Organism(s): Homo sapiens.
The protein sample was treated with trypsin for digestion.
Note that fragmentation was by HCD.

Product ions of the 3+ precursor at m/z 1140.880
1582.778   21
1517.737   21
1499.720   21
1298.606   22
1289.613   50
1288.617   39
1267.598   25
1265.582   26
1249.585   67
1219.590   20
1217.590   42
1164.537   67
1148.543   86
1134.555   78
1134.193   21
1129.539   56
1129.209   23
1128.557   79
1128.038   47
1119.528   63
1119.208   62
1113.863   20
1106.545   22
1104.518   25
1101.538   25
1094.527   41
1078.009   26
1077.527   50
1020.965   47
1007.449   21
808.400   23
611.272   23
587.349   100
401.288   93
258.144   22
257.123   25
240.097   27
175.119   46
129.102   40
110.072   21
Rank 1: QQIEELENHLATQANNSHITPQDLSMAMQK selected as M+1 - low; alternatively QQIEELEN(+0.98)HLATQANNSHITPQDLSMAMQK - very low
Neutral mass: 3419.618 Da (M+1 peak)
Identified fragments, taking the likeliest candidate: 110.072 = imm H, 129.102 = y1-H2O, 240.097 = b2-NH3, 257.123 = b2, 258.144 = y2-NH3, 611.272 = b5-NH3, 808.400 = y7, 1020.965 = b18-NH3 2+, 1128.038 = b20-NH3 2+, 1148.543 = y10, 1249.585 = y11, 1288.617 = b11-NH3, 1289.613 = b11-NH3 M+1, 1499.720 = y13